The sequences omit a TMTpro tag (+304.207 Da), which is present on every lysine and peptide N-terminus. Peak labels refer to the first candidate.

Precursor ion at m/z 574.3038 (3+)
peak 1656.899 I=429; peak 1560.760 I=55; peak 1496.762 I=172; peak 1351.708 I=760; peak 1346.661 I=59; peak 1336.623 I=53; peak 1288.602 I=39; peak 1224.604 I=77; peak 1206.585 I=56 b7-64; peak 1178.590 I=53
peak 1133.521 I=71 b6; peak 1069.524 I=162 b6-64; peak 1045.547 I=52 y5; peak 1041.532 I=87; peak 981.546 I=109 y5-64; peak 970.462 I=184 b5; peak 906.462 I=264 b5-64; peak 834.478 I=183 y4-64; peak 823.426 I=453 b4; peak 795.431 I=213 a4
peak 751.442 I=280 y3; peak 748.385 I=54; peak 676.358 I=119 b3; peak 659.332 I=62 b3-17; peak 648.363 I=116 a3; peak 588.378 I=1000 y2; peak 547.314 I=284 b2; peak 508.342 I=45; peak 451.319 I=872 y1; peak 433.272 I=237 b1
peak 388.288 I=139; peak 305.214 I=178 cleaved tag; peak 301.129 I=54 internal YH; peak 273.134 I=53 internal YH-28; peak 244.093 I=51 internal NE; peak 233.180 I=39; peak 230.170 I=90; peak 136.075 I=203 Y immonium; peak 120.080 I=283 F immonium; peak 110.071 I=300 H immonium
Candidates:
1. QNEFM[Oxidation]YHK (confidence 0.99)
Bond coverage: 7 of 7
Precursor neutral mass: 1719.890 Da

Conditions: This sample is of Mus musculus origin. Recorded for this sample: strain: C57BL/6J; genotype: wild type; mixed in run: ages 6, 15, 24 and 30 months. The digesting enzyme was trypsin. Instrument = Orbitrap Fusion Lumos.